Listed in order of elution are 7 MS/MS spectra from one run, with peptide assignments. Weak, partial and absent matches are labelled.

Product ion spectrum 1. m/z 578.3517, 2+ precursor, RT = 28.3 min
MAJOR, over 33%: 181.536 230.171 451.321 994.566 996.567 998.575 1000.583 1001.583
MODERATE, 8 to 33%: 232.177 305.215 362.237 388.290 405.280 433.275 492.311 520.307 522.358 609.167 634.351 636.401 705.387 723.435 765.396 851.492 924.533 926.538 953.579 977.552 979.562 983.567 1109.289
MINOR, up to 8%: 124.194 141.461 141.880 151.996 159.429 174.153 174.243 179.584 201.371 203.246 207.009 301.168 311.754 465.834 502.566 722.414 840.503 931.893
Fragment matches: y1 +K[+304.2071] 451.321 | y2 +A 522.358 | y4 +GG 636.401 | y5 +S 723.435 | b1 +[+304.2071]-G 362.237 | b2 +A 433.275 | b3 +S 520.307 | b5 +GG 634.351 | b6 +A 705.387 | a2 405.280 | a3 492.311 | whole tag 305.215
Assignment: [+304.2071]-GASGGAK[+304.2071]
Confidence: 70%
Other possibilities: other - 30%
Precursor neutral mass: 1154.689 Da

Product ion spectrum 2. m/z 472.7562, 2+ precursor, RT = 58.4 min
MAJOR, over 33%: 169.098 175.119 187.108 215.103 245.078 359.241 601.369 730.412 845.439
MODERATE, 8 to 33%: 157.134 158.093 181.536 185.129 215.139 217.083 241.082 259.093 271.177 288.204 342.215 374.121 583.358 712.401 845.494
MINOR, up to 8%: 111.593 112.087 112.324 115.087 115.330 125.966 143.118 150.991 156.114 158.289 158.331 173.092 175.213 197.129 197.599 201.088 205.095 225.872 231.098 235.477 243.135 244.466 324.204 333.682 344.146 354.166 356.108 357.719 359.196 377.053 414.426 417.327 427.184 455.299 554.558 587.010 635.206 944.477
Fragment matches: y1 +R 175.119 | y2 +I 288.204 | y5 +EAI 601.369 | y6 +E 730.412 | b2 +[+42.0106]-AT 215.103 | b3 +E 344.146 | y1-NH3 158.093 | y2-NH3 271.177 | y4-NH3 455.299 | y5-H2O 583.358 | y6-H2O 712.401 | a2 187.108 | Imm-R-NH3 112.087
Assignment: [+42.0106]-ATEEAIIR
Confidence: 45%
Other possibilities: other - 55%
Precursor neutral mass: 943.498 Da

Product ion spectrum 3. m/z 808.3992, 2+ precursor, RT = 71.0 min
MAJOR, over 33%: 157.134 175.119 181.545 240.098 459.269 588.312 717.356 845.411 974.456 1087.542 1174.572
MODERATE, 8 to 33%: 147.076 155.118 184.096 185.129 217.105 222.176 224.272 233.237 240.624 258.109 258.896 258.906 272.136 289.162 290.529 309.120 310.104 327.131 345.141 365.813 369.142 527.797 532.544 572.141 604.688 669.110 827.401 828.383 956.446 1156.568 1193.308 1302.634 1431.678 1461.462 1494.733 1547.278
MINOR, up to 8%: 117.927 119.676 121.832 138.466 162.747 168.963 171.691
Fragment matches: none
Assignment: no reliable match
Precursor neutral mass: 1614.784 Da

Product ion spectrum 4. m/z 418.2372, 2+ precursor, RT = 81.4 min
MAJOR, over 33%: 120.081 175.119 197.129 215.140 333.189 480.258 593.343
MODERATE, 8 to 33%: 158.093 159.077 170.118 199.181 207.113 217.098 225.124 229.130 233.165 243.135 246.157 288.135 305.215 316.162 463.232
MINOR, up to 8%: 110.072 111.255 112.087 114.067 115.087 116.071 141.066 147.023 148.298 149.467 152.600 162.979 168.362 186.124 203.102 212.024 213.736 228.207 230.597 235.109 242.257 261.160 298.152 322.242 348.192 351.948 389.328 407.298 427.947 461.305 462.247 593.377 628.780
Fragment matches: y1 +R 175.119 | y2 +A 246.157 | y3 +S 333.189 | y4 +F 480.258 | y5 +L 593.343 | b2 +[+42.0106]-LS 243.135 | y1-NH3 158.093 | y2-NH3 229.130 | y3-NH3 316.162 | y4-H2O 462.247 | y4-NH3 463.232 | b2-H2O 225.124 | a2 215.140 | int SA-H2O 141.066 | int SA 159.077 | int FS-CO 207.113 | int FS-H2O 217.098 | int LF-CO 233.165 | int FS 235.109 | int LF 261.160 | int SLF 348.192 | Imm-R-NH3 112.087 | Imm-F 120.081
Assignment: [+42.0106]-LSLFSAR
Confidence: 20%
Other possibilities: [+42.0106]-LSFLSAR - 15%; other - 65%
The order of two neighbouring residues is in doubt.
Precursor neutral mass: 834.460 Da

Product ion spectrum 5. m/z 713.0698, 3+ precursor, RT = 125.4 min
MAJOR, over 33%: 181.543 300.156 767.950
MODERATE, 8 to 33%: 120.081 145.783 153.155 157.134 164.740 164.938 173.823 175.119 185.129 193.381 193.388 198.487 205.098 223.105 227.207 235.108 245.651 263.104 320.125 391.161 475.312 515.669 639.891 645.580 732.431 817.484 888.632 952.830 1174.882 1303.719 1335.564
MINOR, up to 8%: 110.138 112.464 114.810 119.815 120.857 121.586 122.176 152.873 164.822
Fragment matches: none
Assignment: unidentified
Precursor neutral mass: 2136.188 Da

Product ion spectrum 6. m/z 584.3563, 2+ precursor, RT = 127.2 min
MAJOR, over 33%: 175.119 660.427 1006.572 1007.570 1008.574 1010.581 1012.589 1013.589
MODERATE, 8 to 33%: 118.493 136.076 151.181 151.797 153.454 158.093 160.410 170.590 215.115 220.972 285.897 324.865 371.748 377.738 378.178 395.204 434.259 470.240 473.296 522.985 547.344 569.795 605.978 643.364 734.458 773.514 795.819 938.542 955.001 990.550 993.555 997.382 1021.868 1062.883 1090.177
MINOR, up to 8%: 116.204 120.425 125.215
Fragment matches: y1 +R 175.119 | y3 +YG 395.204 | y6 +LLL 734.458 | b1 +[+304.2071]-E 434.259 | b2 +L 547.344 | b3 +L 660.427 | b4 +L 773.514 | y1-NH3 158.093 | y2-NH3 215.115 | y3-NH3 378.178 | Imm-Y 136.076
Assignment: [+304.2071]-ELLLYGR
Confidence: 50%
Other possibilities: other - 50%
Precursor neutral mass: 1166.698 Da

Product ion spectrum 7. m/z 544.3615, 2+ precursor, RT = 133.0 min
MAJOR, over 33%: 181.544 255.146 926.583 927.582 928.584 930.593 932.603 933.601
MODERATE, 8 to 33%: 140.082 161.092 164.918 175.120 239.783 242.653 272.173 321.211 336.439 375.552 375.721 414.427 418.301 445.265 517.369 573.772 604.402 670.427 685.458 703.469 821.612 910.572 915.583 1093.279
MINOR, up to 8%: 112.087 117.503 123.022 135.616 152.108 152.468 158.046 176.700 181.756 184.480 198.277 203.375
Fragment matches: y1 +R 175.120 | y2 +P 272.173 | y6 670.427 | b1 +[+304.2071]-I 418.301 | b2 +V 517.369 | b3 +S 604.402 | b4 +V 703.469 | y2-NH3 255.146 | b4-H2O 685.458 | Imm-R-NH3 112.087
Assignment: [+304.2071]-IVSVLPR
Confidence: 85%
Other possibilities: other - 15%
Monoisotopic mass: 1086.7086 Da
Precursor mass error: -0.1 ppm
Protein match: Coiled-coil domain-containing protein 93 (Ccdc93, Q7TQK5)
Precursor neutral mass: 1086.708 Da

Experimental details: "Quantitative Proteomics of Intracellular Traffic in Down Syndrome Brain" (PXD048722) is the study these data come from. In terms of species, the sample is from Mus musculus. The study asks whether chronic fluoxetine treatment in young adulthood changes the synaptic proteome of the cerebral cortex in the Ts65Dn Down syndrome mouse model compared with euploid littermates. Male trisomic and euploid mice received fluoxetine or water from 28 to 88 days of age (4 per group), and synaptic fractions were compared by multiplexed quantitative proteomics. Sample conditions: strain: Ts65Dn x B6C3F1 offspring; material: cerebral cortex synaptic fraction; extract: Triton-insoluble synaptic fraction. Digestion: trypsin. For these measurements the instrument was Orbitrap Fusion.